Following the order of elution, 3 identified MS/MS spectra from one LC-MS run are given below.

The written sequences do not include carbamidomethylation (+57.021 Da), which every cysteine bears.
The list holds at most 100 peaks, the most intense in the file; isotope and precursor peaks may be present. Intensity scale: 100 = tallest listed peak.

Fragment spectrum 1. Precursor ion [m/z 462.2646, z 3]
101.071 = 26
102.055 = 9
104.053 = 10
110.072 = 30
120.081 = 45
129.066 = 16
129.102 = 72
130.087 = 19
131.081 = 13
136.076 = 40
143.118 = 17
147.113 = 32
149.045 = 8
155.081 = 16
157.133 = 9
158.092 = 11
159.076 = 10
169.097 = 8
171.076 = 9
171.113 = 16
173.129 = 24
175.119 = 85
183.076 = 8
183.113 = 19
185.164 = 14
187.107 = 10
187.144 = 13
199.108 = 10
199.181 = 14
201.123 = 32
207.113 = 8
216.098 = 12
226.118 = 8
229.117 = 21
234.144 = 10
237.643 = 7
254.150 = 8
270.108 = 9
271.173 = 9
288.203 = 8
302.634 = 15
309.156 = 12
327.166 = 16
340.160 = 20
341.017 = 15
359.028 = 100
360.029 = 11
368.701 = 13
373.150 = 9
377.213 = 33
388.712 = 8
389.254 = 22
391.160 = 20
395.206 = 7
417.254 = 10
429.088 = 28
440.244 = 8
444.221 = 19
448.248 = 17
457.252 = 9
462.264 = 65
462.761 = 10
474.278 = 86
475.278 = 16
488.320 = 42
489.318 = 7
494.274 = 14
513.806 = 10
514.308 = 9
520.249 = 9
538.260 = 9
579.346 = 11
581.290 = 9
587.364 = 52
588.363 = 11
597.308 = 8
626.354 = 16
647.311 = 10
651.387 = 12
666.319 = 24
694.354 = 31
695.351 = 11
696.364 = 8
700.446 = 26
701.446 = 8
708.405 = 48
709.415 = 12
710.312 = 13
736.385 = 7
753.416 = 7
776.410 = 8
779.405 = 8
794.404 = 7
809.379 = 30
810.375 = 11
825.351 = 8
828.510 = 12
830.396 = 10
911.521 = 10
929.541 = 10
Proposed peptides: {"QASAPTQLIGGGKR via the M+1 peak": "very strong, 99%"}
Modifications: none | Monoisotopic mass: 1382.7630 Da | Taxon: Echinococcus multilocularis
Peak annotations:
ion	m/z
a1	101.071
y1-NH3	158.092
y1	175.119
b2-NH3	183.076
y5++	237.643
b3-NH3	270.108
int PTQ-H2O	309.156
int PTQ	327.166
b4-H2O	340.160
y4	417.254
y5-NH3	457.252
y5	474.278
y5 M+1	475.278
y10++	513.806
y10++ M+1	514.308
b6-H2O	538.260
y6	587.364
y6 M+1	588.363
b7-H2O	666.319
y7	700.446
y7 M+1	701.446
b8-H2O	779.405
y8	828.510

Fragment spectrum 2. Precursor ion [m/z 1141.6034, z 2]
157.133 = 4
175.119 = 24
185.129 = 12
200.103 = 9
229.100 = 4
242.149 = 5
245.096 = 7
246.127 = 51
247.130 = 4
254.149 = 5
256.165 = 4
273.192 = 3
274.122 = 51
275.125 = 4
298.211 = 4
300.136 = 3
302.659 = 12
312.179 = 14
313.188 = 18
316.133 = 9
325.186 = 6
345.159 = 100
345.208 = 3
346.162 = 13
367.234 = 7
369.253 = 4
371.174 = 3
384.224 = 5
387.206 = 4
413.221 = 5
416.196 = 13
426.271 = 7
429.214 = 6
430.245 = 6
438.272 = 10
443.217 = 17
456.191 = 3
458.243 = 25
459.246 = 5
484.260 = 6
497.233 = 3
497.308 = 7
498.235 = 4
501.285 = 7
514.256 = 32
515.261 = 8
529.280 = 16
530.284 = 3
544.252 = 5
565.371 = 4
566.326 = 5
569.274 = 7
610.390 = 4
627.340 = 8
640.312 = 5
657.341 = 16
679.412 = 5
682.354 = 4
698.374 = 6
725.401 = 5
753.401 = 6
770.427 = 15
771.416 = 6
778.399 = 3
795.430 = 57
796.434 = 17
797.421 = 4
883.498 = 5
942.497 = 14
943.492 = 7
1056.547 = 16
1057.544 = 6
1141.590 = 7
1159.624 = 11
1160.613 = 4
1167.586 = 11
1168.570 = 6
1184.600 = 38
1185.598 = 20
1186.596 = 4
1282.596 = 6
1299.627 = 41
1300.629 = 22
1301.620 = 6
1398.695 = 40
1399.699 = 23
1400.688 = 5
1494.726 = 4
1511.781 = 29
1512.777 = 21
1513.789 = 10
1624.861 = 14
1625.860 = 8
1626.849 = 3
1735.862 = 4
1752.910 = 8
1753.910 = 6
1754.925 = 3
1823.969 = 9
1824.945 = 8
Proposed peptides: {"CIALAQLLVDQNFPAIAMHR via the M+1 peak": "very strong, 99%"}
Modifications: only the fixed ones | Monoisotopic mass: 2280.1871 Da | Taxon: Echinococcus multilocularis
Peak annotations:
ion	m/z
int IA-CO	157.133
y1	175.119
int IA	185.129
int AQ	200.103
int QL	242.149
a2	246.127
a2 M+1	247.130
int ALA	256.165
b2	274.122
b2 M+1	275.125
int IAL	298.211
y2	312.179
int LAQ	313.188
b3	345.159
b3 M+1	346.162
int IALA	369.253
int ALAQ	384.224
int AIAM	387.206
int LAQL	426.271
a4	430.245
y3	443.217
b4	458.243
b4 M+1	459.246
int PAIAM	484.260
y4-NH3	497.233
a5	501.285
y4	514.256
y4 M+1	515.261
b5	529.280
b5 M+1	530.284
y5	627.340
b6-NH3	640.312
b6	657.341
y6	698.374
b7-NH3	753.401
b7	770.427
y7-NH3	778.399
y7	795.430
y7 M+1	796.434
y8	942.497
y8 M+1	943.492
y9	1056.547
y9 M+1	1057.544
y10	1184.600
y10 M+1	1185.598
y10 M+2	1186.596
y11-NH3	1282.596
y11	1299.627
y11 M+1	1300.629
y12	1398.695
y12 M+1	1399.699
y13	1511.781
y13 M+1	1512.777
y13 M+2	1513.789
y14	1624.861
y14 M+1	1625.860
y15	1752.910
y15 M+1	1753.910
y15 M+2	1754.925
y16	1823.969

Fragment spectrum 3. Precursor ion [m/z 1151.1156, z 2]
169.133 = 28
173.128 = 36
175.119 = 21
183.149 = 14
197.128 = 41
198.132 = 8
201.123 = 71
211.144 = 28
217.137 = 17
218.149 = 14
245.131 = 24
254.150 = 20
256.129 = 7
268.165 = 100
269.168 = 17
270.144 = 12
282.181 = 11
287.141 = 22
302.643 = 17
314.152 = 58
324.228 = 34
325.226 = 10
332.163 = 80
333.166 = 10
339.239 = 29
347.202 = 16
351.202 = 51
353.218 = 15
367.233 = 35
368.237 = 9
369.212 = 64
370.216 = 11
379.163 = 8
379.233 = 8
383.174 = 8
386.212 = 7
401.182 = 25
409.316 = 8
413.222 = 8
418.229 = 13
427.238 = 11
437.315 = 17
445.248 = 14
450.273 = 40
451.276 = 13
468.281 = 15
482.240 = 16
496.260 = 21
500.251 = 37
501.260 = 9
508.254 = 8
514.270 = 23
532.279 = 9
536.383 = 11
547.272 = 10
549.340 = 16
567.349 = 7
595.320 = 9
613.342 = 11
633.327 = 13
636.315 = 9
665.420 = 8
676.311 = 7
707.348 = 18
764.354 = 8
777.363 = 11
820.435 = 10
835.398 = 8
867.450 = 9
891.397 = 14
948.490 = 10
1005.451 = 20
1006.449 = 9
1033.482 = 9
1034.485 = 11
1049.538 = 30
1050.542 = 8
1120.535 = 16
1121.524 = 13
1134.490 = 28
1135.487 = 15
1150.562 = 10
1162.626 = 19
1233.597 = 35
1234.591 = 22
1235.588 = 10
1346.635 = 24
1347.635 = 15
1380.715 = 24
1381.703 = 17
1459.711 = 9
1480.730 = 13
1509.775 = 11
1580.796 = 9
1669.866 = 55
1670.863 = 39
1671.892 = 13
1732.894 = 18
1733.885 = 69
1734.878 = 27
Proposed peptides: {"SIMLSVPLLLVENNTEEAEAK via the M+1 peak": "strong, 90%"}
Modifications: none | Monoisotopic mass: 2299.1981 Da | Taxon: Echinococcus multilocularis
Peak annotations:
ion	m/z
a2	173.128
b2	201.123
y2	218.149
b3-H2O	314.152
int PLL	324.228
b3	332.163
b3 M+1	333.166
y4	418.229
b4-H2O	427.238
int PLLL	437.315
b4	445.248
b5-H2O	514.270
b5	532.279
int PLLLV	536.383
y5	547.272
b6-H2O	613.342
int PLLLVE	665.420
y6	676.311
y7	777.363
y8	891.397
y9	1005.451
y9 M+1	1006.449
y10	1134.490
y10 M+1	1135.487
y12	1346.635
y12 M+1	1347.635
y13	1459.711
y15	1669.866
y15 M+1	1670.863

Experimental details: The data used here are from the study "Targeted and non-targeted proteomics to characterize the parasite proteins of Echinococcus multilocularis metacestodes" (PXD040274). Biological source: Echinococcus multilocularis. The sample: material: metacestode vesicle tissue; method: nanoLC C18, Q Exactive, data-dependent label-free. Enzymatic digestion was performed using trypsin. Fragmentation method: HCD.